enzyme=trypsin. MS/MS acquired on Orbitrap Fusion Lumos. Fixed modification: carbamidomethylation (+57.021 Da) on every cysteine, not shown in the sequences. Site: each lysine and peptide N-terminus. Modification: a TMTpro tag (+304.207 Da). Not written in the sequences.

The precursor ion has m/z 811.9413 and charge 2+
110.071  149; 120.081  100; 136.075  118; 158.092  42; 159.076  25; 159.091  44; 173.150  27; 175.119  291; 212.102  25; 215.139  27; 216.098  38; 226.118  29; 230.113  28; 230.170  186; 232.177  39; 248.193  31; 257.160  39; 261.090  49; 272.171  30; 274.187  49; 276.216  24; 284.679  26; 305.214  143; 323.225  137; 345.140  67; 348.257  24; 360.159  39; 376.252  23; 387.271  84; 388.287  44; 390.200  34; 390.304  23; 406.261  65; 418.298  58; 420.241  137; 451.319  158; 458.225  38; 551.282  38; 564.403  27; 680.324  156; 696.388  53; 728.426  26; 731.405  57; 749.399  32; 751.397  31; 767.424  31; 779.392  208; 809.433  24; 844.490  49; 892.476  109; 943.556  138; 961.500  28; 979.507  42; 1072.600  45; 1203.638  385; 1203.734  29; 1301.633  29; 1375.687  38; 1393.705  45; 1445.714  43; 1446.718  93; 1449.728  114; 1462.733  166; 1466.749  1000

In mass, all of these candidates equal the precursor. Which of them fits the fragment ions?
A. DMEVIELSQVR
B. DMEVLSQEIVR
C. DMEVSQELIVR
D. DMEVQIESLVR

Answer: B
Matching the b and y ions to the spectrum gives 12 for A, 14 for B, 11 for C and 11 for D.

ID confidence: 99%
Fragment ions:
1203.638  y10
175.119  y1
779.392  b4
680.324  b3
305.214  tag ion
943.556  y8
420.241  b1
892.476  b5
387.271  y3
345.140  SQE internal
731.405  y6
844.490  y7
274.187  y2
1072.600  y9
158.092  y1-NH3
979.507  b6
360.159  MEV internal
257.160  y2-NH3
458.225  LSQE internal
551.282  b2
751.397  a4
961.500  b6-H2O